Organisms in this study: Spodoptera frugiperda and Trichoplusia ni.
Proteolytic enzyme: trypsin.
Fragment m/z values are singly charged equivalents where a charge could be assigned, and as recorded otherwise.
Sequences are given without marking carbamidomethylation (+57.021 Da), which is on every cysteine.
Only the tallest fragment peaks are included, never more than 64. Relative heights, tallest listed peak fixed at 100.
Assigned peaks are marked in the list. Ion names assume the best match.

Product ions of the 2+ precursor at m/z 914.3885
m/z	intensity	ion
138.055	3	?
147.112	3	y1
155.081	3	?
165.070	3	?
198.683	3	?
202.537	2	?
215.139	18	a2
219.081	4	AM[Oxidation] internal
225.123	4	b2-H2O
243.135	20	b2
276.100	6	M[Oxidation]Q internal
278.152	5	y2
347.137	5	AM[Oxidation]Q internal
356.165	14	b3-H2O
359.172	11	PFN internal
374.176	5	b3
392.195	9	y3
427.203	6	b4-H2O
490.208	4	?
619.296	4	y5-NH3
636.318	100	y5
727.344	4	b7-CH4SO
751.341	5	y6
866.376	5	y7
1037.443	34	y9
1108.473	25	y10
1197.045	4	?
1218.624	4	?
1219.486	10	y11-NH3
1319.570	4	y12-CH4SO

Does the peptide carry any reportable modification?
Yes, record oxidation on M5.

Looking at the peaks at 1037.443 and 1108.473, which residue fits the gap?
The observed gap, 71.030, agrees with the residue mass of alanine (A), 71.037.

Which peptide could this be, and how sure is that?
ELMAM[Oxidation]QAGNDDPFNMK
Estimated confidence: 99%

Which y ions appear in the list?
y1, y2, y3, y5, y6, y7, y9 and y10.